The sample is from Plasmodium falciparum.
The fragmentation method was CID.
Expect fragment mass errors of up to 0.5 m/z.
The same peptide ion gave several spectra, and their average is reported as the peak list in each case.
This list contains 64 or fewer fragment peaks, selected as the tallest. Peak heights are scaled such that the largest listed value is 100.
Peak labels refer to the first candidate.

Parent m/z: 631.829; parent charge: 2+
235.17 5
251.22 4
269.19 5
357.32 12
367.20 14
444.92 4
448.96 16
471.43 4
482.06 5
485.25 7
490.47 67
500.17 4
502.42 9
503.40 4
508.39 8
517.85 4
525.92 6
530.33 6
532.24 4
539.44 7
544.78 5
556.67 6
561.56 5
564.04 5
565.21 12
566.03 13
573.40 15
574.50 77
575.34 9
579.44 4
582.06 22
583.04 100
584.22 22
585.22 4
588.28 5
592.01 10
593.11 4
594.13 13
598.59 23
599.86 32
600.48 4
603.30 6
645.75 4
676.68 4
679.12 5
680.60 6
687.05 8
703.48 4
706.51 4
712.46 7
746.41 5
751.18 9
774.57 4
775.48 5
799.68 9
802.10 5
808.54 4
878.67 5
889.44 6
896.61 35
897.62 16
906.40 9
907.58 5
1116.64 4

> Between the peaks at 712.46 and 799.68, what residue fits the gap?
A difference of 87.22 is observed; it matches serine (S), residue mass 87.03.

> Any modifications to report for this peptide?
Yes, list phosphorylation on T3.

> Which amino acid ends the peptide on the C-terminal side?
Residue: lysine (K).

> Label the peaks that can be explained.
269.19 b3-H3PO4
357.32 y3
367.20 b3
448.96 y8^2
471.43 y4
490.47 y9-H3PO4^2
502.42 b9^2
539.44 y9^2
566.03 y10-H2O^2
583.04 p-H3PO4^2
712.46 y6
775.48 b7-NH3
799.68 y7
808.54 b8-H3PO4
878.67 y8-H2O
889.44 b8-NH3
896.61 y8
897.62 y8 isotope
906.40 b8
907.58 b8 isotope
1116.64 b10

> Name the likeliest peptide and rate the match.
NAT[Phospho]PSKLNPLK (prob. 99%)

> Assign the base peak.
m/z 583.04 is due to p-H3PO4^2, that is, the whole peptide after loss of phosphoric acid.

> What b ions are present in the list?
b3, b8, b9 and b10.

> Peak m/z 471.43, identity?
That's y4 at m/z 471.43, in other words the last 4 residues (NPLK), charge 1+.

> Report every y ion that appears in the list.
y3, y4, y6, y7, y8 and y9.